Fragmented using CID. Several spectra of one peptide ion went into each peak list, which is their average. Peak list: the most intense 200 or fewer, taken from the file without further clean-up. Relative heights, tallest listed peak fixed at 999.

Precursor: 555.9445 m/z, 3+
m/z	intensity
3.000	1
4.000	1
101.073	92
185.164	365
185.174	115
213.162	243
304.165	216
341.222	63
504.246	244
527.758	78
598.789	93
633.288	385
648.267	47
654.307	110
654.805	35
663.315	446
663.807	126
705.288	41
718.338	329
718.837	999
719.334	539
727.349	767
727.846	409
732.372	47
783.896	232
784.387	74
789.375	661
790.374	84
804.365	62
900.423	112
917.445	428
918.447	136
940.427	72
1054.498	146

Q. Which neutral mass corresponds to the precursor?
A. Computed: 1664.812 Da. Method: (m/z − 1.00728) × 3.

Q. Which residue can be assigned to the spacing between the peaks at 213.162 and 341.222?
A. Gap of 128.060 observed, consistent with residue mass 128.059 for glutamine (Q).

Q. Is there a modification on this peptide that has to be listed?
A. None to report.

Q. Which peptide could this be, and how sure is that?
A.
1) VLQEAAHQGVEAEER (99%)

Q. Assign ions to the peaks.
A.
Q immonium 101.073
a2 185.164
b2 213.162
y2 304.165
b3 341.222
y4 504.246
y9++ 527.758
y11++ 598.789
y5 633.288
y12-H2O++ 654.307
y12-H2O++ isotope 654.805
y12++ 663.315
y12++ isotope 663.807
y13-H2O++ 718.338
y13-NH3++ 718.837
y13-NH3++ isotope 719.334
y13++ 727.349
y13++ isotope 727.846
y6 732.372
y14++ 783.896
y14++ isotope 784.387
y7 789.375
y7 isotope 790.374
y8-NH3 900.423
y8 917.445
y8 isotope 918.447
y9 1054.498